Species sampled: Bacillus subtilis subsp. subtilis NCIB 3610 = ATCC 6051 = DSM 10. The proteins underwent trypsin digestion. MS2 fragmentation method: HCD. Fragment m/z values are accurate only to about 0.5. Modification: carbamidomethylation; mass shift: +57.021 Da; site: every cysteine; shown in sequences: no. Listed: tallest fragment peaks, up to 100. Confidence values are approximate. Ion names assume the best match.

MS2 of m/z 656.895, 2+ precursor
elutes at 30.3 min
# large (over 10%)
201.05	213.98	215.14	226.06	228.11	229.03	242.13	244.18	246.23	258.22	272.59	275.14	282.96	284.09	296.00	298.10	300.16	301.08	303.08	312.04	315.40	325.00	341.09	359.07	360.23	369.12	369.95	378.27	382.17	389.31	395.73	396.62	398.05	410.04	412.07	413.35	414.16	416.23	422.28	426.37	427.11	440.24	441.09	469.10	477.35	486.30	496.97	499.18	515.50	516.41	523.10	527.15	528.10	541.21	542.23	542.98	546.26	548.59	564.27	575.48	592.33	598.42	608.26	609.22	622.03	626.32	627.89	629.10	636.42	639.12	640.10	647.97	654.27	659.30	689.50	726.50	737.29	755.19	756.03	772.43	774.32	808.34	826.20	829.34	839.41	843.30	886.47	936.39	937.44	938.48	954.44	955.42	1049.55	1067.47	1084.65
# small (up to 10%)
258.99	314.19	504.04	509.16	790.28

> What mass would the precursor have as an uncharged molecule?
With 1.00728 as the proton mass, (m/z − 1.00728) × 2 = 1311.775 Da.

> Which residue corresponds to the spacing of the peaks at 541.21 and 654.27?
Difference 113.06, in line with leucine or isoleucine (L/I) (residue mass 113.08).

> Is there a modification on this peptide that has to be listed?
Yes, butyrylation on K3.

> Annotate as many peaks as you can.
246.23 -> y2 +VK, 659.30 -> y6, 772.43 -> y7 +I, 886.47 -> y8 +N, 1084.65 -> y9 +K[Butyryl], 542.98 -> y9 2+, 592.33 -> y10 2+ +V, 427.11 -> b3 +EVK[Butyryl], 541.21 -> b4 +N, 654.27 -> b5 +I, 954.44 -> b8 +TAQ, 228.11 -> y2-H2O, 737.29 -> b6-H2O, 808.34 -> b7-H2O, 936.39 -> b8-H2O, 1049.55 -> b9-H2O, 201.05 -> a2, 647.97 -> precursor-H2O 2+, 542.23 -> b4 M+1, 955.42 -> b8 M+1

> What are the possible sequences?
EVK[Butyryl]NITAQIVK (prob. 90%)